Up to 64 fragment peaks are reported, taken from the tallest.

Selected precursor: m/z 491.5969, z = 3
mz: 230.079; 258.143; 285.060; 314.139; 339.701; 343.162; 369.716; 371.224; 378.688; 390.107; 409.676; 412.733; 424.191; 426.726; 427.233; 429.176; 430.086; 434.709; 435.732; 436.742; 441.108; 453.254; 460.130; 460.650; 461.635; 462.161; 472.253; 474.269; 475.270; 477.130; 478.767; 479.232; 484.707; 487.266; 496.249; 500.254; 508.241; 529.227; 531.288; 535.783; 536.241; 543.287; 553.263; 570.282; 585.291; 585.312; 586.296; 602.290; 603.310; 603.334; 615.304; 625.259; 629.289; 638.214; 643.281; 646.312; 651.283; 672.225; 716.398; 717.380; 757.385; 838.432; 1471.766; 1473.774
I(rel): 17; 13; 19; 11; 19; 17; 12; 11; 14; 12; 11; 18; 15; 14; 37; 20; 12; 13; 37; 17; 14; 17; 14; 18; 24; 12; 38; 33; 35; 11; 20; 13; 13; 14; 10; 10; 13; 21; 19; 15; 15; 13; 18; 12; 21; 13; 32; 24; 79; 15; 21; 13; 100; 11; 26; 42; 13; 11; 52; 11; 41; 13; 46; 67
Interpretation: DREVEKIEALDR, probability 0.99
Modified residues: none
Mass error: +3.9 ppm
Backbone bonds with an ion: 7 of 11
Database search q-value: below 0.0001
Organism: Caulobacter vibrioides
Measured neutral mass: 1471.769 Da
Ions assigned:
m/z 629.289: b5
m/z 603.310: y5
m/z 716.398: y6
m/z 757.385: b6
m/z 472.253: a4
m/z 435.732: b7^2+
m/z 474.269: y4
m/z 585.291: y5-H2O
m/z 453.254: y11^3+
m/z 535.783: b9^2+
m/z 426.726: b7-H2O^2+
m/z 487.266: y8^2+
m/z 500.254: b4

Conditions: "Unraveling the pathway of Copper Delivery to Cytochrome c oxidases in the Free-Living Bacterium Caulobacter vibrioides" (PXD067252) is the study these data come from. Sample from Caulobacter vibrioides NA1000. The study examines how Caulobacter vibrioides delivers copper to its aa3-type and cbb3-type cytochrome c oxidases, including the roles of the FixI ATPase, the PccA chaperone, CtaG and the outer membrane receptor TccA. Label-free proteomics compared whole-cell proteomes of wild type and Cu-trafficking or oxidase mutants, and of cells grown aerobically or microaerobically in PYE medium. Proteolysis: trypsin. The mass spectrometer was timsTOF Pro.